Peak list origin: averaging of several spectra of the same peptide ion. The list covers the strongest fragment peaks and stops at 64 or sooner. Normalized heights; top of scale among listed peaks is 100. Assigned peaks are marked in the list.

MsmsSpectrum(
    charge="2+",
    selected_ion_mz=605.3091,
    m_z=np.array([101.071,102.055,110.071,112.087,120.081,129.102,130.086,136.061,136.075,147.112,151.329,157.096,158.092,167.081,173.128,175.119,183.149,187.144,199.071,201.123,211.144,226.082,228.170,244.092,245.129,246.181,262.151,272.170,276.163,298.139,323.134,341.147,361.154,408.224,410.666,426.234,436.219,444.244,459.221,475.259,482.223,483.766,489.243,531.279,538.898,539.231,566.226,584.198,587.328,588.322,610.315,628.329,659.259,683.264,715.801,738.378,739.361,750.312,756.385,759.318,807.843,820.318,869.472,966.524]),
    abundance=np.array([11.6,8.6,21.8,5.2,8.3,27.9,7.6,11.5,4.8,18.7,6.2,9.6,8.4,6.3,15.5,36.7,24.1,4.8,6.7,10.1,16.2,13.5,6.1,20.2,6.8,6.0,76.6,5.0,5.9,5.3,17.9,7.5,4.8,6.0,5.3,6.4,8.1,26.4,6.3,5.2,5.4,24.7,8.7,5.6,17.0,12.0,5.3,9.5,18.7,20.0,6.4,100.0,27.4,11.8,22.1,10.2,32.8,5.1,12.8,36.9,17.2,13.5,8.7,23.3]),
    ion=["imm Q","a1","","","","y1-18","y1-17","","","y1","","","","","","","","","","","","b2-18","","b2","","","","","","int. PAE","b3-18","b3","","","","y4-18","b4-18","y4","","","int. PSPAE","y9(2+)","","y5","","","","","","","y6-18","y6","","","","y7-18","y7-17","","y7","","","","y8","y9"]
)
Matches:
  ENPLQPSPAEK | 99%
Modified residues: none; Elemental formula: C52H84N14O19; Cleavages seen: 7 of 10; Stretches of unproven order: E1-N2, P8-E10

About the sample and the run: The sample was prepared from Escherichia coli. The fragments were produced by HCD.